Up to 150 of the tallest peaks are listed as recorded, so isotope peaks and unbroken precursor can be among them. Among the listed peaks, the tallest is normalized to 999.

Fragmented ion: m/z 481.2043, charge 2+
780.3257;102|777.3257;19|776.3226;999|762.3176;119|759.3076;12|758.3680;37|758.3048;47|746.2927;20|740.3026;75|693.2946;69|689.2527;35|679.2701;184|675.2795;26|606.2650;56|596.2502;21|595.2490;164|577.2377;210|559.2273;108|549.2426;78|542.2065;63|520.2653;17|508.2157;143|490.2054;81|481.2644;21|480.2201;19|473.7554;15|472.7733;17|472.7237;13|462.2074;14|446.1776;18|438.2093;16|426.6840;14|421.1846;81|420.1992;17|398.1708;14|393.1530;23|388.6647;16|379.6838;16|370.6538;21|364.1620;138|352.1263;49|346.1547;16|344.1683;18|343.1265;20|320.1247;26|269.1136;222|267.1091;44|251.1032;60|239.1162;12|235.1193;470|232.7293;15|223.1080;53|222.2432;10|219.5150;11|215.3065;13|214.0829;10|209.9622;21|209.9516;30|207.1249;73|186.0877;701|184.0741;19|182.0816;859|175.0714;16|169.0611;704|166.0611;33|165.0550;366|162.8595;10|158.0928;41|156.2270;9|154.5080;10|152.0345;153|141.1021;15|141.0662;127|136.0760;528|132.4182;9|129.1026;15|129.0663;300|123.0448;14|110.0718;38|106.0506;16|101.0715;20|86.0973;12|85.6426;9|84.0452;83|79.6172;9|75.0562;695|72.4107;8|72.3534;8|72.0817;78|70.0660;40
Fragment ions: 182.0816 is y1; 269.1136 is y2; 542.2065 is y5; 679.2701 is y6; 776.3226 is y7; 388.6647 is y7++; 186.0877 is b2; 420.1992 is b4; 549.2426 is b5; 606.2650 is b6; 693.2946 is b7; 780.3257 is b8; 251.1032 is y2-H2O; 758.3048 is y7-H2O; 169.0611 is b2-NH3; 675.2795 is b7-H2O; 762.3176 is b8-H2O; 158.0928 is a2; 175.0714 is int SS; 207.1249 is int PH-CO; 235.1193 is int PH; 239.1162 is int HE-CO; 267.1091 is int HE; 364.1620 is int PHE; 421.1846 is int PHEG; 508.2157 is int PHEGS; 595.2490 is int PHEGSS; 70.0660 is immonium P; 84.0452 is immonium E-H2O; 101.0715 is immonium Q; 110.0718 is immonium H; 136.0760 is immonium Y; 596.2502 is int PHEGSS iso1; 759.3076 is y7-H2O iso1; 777.3257 is y7 iso1
Candidate: GQPHEGSSY (high, 99%)
PTMs: none | Calculated mass: 960.3937 Da | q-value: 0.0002 | Source protein: Mediator of RNA polymerase II transcription subunit 11 (MED11, Q9P086) | Residues: 76-84

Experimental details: The sample derives from Homo sapiens. Sample details: material: ovarian tumor tissue; clinical group: high-grade serous ovarian carcinoma; extract: MHC class I immunoprecipitated peptides (W6/32). The workflow contained no protease digestion step. Acquisition instrument: Q Exactive HF.